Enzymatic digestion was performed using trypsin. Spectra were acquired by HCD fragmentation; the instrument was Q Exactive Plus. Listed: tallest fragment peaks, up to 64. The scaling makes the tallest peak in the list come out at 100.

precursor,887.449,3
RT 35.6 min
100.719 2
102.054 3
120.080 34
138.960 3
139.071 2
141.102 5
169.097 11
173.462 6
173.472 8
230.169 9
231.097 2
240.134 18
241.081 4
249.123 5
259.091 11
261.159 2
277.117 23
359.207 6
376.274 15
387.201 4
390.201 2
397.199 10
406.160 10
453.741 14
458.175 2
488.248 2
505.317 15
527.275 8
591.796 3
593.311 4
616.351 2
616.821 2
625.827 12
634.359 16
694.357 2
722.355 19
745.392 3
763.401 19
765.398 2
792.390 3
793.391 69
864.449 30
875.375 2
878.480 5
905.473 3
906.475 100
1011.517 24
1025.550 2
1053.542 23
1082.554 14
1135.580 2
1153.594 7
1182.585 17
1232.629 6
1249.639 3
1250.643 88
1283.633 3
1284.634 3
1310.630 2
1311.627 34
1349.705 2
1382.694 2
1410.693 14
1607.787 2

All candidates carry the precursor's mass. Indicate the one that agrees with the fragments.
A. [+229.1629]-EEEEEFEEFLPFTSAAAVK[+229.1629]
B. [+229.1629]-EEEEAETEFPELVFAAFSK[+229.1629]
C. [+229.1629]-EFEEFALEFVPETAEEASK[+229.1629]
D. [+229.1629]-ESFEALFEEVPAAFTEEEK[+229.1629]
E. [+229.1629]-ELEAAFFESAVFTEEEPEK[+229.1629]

Candidate D: [+229.1629]-ESFEALFEEVPAAFTEEEK[+229.1629]. Count the b and y ions that match: 4 for A, 3 for B, 2 for C, 20 for D and 3 for E.

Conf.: 0.99
Peaks accounted for:
376.274	y1
505.317	y2
634.359	y3
763.401	y4
864.449	y5
1011.517	y6
1082.554	y7
1153.594	y8
1250.643	y9
625.827	y9(2+)
1349.705	y10
1607.787	y12
593.311	b3
722.355	b4
793.391	b5
906.475	b6
1053.542	b7
1182.585	b8
1311.627	b9
1410.693	b10
616.351	y3-H2O
745.392	y4-H2O
1135.580	y8-H2O
1232.629	y9-H2O
616.821	y9-H2O(2+)
694.357	a4
765.398	a5
878.480	a6
1025.550	a7
1283.633	a9
1382.694	a10
141.102	PA-CO internal
169.097	PA internal
231.097	TE internal
240.134	PAA internal
241.081	EE-H2O internal
249.123	FT internal
259.091	EE internal
261.159	LF internal
277.117	FE internal
387.201	PAAF internal
390.201	LFE internal
406.160	FEE internal
488.248	PAAFT internal
102.054	imm. E
120.080	imm. F
230.169	tag ion
1284.634	a9 13C